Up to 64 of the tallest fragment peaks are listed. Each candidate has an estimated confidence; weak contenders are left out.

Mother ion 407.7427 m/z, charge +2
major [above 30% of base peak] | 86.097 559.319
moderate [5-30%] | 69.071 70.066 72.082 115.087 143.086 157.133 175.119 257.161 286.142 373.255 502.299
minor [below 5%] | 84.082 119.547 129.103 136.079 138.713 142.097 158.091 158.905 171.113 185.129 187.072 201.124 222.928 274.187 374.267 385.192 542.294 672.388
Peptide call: AAIGEVVR 99%
Modifications: none
Calculated mass: 813.4709 Da
Source protein: NADP-dependent glyceraldehyde-3-phosphate dehydrogenase (gapN, A0A0H2ZNN4)
Protein positions: 95-102
Protein's organism: Streptococcus pneumoniae
Precursor neutral mass: 813.471 Da
Annotated peaks: 72.082 = immonium V | 86.097 = immonium L/I | 115.087 = a2 | 157.133 = int AI-28 | 158.091 = y1-17 | 171.113 = int IG | 175.119 = y1 | 185.129 = int AI | 187.072 = int GE | 257.161 = y2-17 | 274.187 = y2 | 286.142 = int GEV | 373.255 = y3 | 502.299 = y4 | 542.294 = y5-17 | 559.319 = y5

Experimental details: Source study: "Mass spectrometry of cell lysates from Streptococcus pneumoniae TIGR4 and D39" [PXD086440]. Species listed for the study: Streptococcus pneumoniae TIGR4 and Streptococcus pneumoniae D39. Experimental condition: strain: TIGR4; genotype: wild type; material: cell lysate; extract: size-exclusion fractions 4-5, >10 kDa, SDS-PAGE band. The peptides result from digestion with trypsin. Spectra were acquired on Q Exactive HF.